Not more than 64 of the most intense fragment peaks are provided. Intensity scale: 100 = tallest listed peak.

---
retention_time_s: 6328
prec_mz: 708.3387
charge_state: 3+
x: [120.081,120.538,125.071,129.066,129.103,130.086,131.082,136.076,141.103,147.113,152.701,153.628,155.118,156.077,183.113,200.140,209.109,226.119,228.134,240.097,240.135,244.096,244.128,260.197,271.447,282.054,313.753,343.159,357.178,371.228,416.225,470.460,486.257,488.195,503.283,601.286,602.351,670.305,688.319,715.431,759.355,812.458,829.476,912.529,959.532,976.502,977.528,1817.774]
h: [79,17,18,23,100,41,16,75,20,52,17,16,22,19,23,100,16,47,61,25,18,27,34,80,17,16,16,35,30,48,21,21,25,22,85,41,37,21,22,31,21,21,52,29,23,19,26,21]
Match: DKEDISAEQMM(ox)NLVNELK
Estimated confidence: favoured, 75%
Also possible: DKEDISAEQM(ox)MNLVNELK (outside chance, 25%)
The site of the modification is ambiguous.
Neutral mass: 2121.994 Da
Fragment ions for the first candidate: y1-H2O = 129.103; y1-NH3 = 130.086; y1 = 147.113; int(NL-CO) = 200.140; b2-H2O = 226.119; int(NL) = 228.134; b2 = 244.128; y2 = 260.197; int(VNE) = 343.159; int(NEL) = 357.178; y3-H2O = 371.228; y4-NH3 = 486.257; b4 = 488.195; y4 = 503.283; b5 = 601.286; y5 = 602.351; b6-H2O = 670.305; b6 = 688.319; y6 = 715.431; b7 = 759.355; y7-NH3 = 812.458; y7 = 829.476; y8 = 976.502

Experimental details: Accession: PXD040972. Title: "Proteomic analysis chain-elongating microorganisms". Conditions of this sample: organism: Clostridium kluyveri-dominated enrichment culture; material: cell pellet; medium: mineral medium. The digesting enzyme was trypsin. MS/MS on Q Exactive, fragmentation by HCD.